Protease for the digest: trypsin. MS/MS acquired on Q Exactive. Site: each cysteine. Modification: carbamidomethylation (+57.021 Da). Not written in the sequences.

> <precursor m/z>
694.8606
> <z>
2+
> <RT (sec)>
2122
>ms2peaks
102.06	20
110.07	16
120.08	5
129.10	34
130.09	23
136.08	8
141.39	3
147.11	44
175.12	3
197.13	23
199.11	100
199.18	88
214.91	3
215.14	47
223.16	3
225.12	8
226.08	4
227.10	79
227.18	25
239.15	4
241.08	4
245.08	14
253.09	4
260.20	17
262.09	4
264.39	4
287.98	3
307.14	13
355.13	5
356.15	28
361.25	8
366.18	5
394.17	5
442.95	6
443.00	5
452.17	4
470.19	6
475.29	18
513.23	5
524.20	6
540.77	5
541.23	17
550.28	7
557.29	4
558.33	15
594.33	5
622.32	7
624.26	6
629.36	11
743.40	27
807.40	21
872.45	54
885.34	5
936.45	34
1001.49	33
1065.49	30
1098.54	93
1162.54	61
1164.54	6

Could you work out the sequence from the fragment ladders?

The neutral mass of the precursor (m/z 694.8606, 2+) is 1387.707 Da.

y series read C-terminus first; origin at water plus a proton (19.018):
y1 147.11: +128.09 = K
y2 260.20: +113.09 = L/I
y3 361.25: +101.05 = T
y4 475.29: +114.04 = N
y5 622.32: +147.03 = M(+15.99)
y7 807.40: +185.08 = tentatively A + N, or G + Q, order unknown
y8 936.45: +129.05 = E
y9 1065.49: +129.04 = E
y10 1162.54: +97.05 = P
Interval from the last y ion to the full peptide (MH+): 226.17 = tentatively L/I + L/I

Sequence with mass gaps: [226.17 Da]PEE[185.08 Da]M[+15.9949]NTLK. L is written for L/I.

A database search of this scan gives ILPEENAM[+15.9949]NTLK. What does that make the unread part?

- IL: calculated 226.168, observed 226.17
- NA: calculated 185.080, observed 185.08
Peptide mass: 1387.702 Da (calculated).

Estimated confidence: high, 99%
Interpreted peaks:
m/z 102.06: imm. E
m/z 129.10: y1-H2O
m/z 130.09: y1-NH3
m/z 147.11: y1
m/z 199.18: a2
m/z 227.18: b2
m/z 260.20: y2
m/z 356.15: int PEE
m/z 361.25: y3
m/z 470.19: int PEEN
m/z 475.29: y4
m/z 541.23: int PEENA
m/z 558.33: y5-CH4SO
m/z 622.32: y5
m/z 629.36: y6-CH4SO
m/z 743.40: y7-CH4SO
m/z 807.40: y7
m/z 872.45: y8-CH4SO
m/z 936.45: y8
m/z 1001.49: y9-CH4SO
m/z 1065.49: y9
m/z 1098.54: y10-CH4SO
m/z 1162.54: y10